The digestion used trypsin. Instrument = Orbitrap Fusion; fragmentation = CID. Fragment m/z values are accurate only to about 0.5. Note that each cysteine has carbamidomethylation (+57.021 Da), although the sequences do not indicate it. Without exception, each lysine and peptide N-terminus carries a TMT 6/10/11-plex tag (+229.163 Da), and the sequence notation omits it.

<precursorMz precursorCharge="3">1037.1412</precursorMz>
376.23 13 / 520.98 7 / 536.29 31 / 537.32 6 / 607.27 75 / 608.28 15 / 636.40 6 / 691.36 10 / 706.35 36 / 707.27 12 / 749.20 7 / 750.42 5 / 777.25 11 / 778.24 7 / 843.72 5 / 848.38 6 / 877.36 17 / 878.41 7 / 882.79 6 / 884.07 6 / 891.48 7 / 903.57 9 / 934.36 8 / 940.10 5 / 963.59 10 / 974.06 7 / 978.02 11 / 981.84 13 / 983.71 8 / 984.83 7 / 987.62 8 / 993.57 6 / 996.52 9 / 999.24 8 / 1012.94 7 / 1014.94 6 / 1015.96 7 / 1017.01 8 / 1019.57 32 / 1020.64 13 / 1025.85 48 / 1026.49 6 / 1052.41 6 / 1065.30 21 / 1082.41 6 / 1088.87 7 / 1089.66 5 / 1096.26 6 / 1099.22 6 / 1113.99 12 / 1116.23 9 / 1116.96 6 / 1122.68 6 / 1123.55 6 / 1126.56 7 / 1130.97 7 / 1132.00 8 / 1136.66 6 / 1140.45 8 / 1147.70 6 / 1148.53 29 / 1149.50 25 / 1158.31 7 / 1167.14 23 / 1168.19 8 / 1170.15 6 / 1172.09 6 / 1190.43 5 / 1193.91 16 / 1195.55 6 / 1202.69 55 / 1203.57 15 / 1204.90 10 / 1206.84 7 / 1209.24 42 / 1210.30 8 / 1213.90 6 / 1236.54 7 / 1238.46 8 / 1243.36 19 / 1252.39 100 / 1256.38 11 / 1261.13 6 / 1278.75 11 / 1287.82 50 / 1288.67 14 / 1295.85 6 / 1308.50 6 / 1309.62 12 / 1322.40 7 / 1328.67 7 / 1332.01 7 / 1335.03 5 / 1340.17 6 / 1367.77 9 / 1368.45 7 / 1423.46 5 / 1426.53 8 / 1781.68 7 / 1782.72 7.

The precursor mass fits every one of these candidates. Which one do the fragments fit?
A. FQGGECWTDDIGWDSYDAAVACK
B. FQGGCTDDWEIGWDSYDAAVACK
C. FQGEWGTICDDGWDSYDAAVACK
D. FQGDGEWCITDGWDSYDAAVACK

C
The b and y ion matches total 12 for A, 11 for B, 22 for C and 16 for D.

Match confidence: high, 99%
Marked peaks: 376.23 [y1], 536.29 [y2], 537.32 [y2 isotope], 607.27 [y3], 608.28 [y3 isotope], 691.36 [b4], 706.35 [y4], 707.27 [y4 isotope], 777.25 [y5 or y12-H2O++], 848.38 [y6], 877.36 [b5], 878.41 [b5 isotope], 891.48 [b13++], 934.36 [b6], 963.59 [y7], 981.84 [y15++], 1116.96 [y18++], 1126.56 [y8], 1148.53 [b8], 1149.50 [b8 isotope], 1167.14 [b18++], 1193.91 [b19-H2O++ or b19-NH3++], 1195.55 [y9-H2O], 1202.69 [b19++], 1252.39 [b20++], 1278.75 [b21-H2O++], 1287.82 [b21++], 1308.50 [b9], 1328.67 [y10], 1367.77 [b22++], 1423.46 [b10], 1781.68 [b13], 1782.72 [b13 isotope]